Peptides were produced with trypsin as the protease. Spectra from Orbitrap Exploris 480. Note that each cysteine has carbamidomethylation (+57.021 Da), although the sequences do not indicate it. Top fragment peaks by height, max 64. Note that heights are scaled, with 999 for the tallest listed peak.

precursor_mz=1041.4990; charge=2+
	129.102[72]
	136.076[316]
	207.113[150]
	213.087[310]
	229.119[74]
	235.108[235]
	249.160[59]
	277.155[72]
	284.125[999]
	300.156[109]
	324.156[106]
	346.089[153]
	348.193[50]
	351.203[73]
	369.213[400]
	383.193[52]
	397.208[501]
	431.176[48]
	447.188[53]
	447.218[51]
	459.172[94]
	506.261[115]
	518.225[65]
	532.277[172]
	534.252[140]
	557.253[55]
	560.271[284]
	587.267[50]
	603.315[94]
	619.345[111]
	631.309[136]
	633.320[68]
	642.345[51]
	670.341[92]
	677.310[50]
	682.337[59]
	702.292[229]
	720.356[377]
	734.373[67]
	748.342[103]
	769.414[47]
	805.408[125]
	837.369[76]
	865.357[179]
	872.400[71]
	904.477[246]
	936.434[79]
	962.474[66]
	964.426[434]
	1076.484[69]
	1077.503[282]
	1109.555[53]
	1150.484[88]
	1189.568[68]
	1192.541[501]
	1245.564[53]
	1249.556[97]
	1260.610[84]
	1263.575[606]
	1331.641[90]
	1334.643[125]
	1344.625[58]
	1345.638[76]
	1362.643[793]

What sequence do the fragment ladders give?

From precursor m/z 1041.4990 and charge 2+, the neutral mass comes to 2080.983 Da.

The b series is read from the N-terminus and starts from a proton (1.007):
b(n) 346.089: +345.082 = a gap, left open
b(n) 459.172: +113.083 = L/I
b(n) 587.267: +128.095 = K
b(n) 702.292: +115.025 = D
b(n) 865.357: +163.065 = Y
b(n) 964.426: +99.069 = V
b(n) 1077.503: +113.077 = L/I
b(n) 1192.541: +115.038 = D
b(n) 1263.575: +71.034 = A
b(n) 1362.643: +99.068 = V
How far from the last b ion to MH+ minus water? 701.34 = a gap, left open

These singly charged ions give only part of the sequence: (345.082 Da)LKDYVLDAV(701.34 Da). L stands for leucine or isoleucine, which have the same mass.

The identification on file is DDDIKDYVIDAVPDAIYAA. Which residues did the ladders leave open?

DDD weighs 345.081, for the gap of 345.082.
PDAIYAA weighs 701.338, for the gap of 701.34.
The peptide's calculated mass is 2080.984 Da.

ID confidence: high, 99%
Fragment ions: 284.125 (internal PDA) | 1362.643 (b_12) | 1263.575 (b_11) | 397.208 (internal PDAI) | 1192.541 (b_10) | 964.426 (b_8) | 720.356 (y_7) | 136.076 (immonium Y) | 213.087 (internal PD) | 560.271 (internal PDAIY) | 1077.503 (b_9) | 235.108 (internal YA) | 702.292 (b_6) | 865.357 (b_7) | 346.089 (b_3) | 207.113 (internal YA-CO) | 631.309 (internal PDAIYA) | 1334.643 (a_12) | 506.261 (internal KDYV) | 300.156 (internal IDA) | 324.156 (y_3) | 459.172 (b_4) | 936.434 (a_8) | 1345.638 (b_12-H2O M+1) | 229.119 (internal DI) | 277.155 (internal IY) | 249.160 (internal IY-CO) | 1344.625 (b_12-H2O) | 1245.564 (b_11-H2O) | 383.193 (internal DAVP) | 587.267 (b_5) | 348.193 (internal AIY) | 431.176 (a_4)